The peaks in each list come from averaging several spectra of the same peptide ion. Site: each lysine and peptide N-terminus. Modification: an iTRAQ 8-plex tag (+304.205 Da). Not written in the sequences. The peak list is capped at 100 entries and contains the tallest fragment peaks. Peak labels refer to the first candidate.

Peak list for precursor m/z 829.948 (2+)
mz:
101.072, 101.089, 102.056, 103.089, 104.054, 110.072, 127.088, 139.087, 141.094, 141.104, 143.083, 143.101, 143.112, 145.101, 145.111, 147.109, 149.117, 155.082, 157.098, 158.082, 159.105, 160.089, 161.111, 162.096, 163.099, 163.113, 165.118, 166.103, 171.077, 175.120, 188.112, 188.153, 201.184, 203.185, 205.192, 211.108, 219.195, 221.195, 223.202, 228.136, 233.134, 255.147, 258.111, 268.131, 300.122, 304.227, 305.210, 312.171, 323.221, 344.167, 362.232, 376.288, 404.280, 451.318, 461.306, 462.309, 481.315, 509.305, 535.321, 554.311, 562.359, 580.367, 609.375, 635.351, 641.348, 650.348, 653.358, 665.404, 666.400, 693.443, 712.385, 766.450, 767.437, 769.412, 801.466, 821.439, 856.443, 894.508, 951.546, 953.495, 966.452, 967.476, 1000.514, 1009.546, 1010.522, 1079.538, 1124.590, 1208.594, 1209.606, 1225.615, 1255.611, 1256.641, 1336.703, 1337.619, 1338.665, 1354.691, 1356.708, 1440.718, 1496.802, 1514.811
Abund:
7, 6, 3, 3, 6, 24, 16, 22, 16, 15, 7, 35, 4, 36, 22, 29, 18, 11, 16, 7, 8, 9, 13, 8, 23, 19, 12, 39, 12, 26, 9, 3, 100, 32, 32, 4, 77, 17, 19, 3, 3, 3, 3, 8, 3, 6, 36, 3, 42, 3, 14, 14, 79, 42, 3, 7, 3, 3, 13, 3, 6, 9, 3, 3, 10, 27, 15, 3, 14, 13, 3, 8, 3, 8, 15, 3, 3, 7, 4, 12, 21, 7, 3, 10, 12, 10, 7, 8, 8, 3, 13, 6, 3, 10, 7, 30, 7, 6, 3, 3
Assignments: 451.318 y1, 580.367 y2, 693.443 y3, 1009.546 y6, 1124.590 y7, 1255.611 y8, 404.280 b1, 535.321 b2, 650.348 b3, 966.452 b6, 1079.538 b7, 1208.594 b8, 562.359 y2-H2O, 376.288 a1, 821.439 precursor-NH3²⁺, 102.056 imm E, 104.054 imm M, 305.210 tag ion, 1209.606 b8+i
Ranking:
#1 VMDSNDLEK, 99%
Modifications: only the fixed ones
Backbone bonds with an ion: 6 of 8
Source protein: Large ribosomal subunit assembly factor BipA (bipA, P0DTT0)
Position in protein: 42-50
Order not shown by the fragments: S4-D6

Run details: The sample material stems from Escherichia coli. Fragmentation = HCD.